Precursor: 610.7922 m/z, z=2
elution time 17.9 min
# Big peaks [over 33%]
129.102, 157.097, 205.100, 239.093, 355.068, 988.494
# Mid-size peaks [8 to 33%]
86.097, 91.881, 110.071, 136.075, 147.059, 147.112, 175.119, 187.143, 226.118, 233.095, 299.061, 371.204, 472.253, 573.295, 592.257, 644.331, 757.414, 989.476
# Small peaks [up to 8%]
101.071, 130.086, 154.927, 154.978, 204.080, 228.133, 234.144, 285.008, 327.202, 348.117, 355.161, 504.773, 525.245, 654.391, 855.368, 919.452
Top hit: TMGC(pam)LATTHSK (confidence 0.99)
Molecular formula: C49H85N15O17S2
Source protein: 4-aminobutyrate aminotransferase, mitochondrial (ABAT, P80404)
Residues whose order the peaks leave open: T1-M2, G3-C4
Annotation: 147.11 y1; 234.14 y2; 371.20 y3; 472.25 y4; 573.30 y5; 644.33 y6; 757.41 y7; 988.49 y9; 233.10 b2; 129.10 y1-H2O; 130.09 y1-NH3; 205.10 a2; 86.10 immonium L/I; 110.07 immonium H

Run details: Taxonomy: Homo sapiens. Experimental condition: material: brain tissue, Brodmann area 39; extract: sarkosyl-insoluble fraction; clinical group: corticobasal degeneration. Proteolytic enzyme: trypsin. The instrument was Q Exactive HF, and the fragmentation method was HCD.